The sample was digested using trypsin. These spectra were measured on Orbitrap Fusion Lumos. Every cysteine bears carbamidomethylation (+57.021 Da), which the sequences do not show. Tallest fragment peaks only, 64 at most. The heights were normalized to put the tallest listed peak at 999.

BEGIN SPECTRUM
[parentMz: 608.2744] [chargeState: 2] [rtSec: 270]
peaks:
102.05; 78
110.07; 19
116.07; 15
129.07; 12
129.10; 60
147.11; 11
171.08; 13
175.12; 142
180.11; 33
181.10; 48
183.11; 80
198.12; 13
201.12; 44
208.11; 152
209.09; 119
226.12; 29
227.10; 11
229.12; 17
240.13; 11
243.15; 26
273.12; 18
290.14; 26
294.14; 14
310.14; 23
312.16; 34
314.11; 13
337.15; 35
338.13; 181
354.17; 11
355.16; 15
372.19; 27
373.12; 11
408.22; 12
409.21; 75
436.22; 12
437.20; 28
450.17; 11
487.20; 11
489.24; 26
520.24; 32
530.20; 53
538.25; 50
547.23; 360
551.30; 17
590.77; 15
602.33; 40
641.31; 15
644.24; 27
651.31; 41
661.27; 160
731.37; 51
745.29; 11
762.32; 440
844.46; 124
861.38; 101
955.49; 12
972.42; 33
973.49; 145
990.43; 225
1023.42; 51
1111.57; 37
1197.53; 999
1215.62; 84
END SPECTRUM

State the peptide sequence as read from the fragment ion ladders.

The precursor has m/z 608.2744 and charge 2+, which gives a neutral mass of 1214.534 Da.

y fragments, read from the C-terminus, starting with one water and one proton (19.018):
y1 175.12: +156.10 = R
y2 290.14: +115.02 = D
y3 450.17: +160.03 = C(+57.02)
y4 547.23: +97.06 = P
y5 661.27: +114.04 = N
y6 762.32: +101.05 = T
y7 861.38: +99.06 = V
y8 990.43: +129.05 = E
From the last y ion to the intact peptide (MH+): 225.11 = a gap that fits P + Q (order open)

b series, N-terminal residue first, counted from a proton (1.007):
b2 226.12: +225.11 = a gap that fits P + Q (order open)
b3 355.16: +129.04 = E

Partial sequence: {225.11}EVTNPCDR.

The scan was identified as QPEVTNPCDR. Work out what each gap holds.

- QP: calculated 225.111, observed 225.11
The whole peptide comes to 1214.535 Da, against 1214.534 measured.

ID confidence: high
Assignments: 762.32 -> y6 | 547.23 -> y4 | 990.43 -> y8 | 338.13 -> b3-NH3 | 661.27 -> y5 | 208.11 -> b2-H2O | 175.12 -> y1 | 209.09 -> b2-NH3 | 861.38 -> y7 | 183.11 -> internal-VT-H2O | 102.05 -> imm E | 530.20 -> y4-NH3 | 1023.42 -> b9-H2O | 538.25 -> b5-NH3 | 201.12 -> internal-VT | 651.31 -> b6-H2O | 337.15 -> b3-H2O | 972.42 -> y8-H2O | 226.12 -> b2 | 437.20 -> b4-NH3 | 644.24 -> y5-NH3 | 290.14 -> y2 | 273.12 -> y2-NH3 | 229.12 -> internal-EV | 355.16 -> b3 | 198.12 -> a2 | 436.22 -> b4-H2O | 227.10 -> internal-PE | 373.12 -> internal-PCD | 450.17 -> y3 | 745.29 -> y6-NH3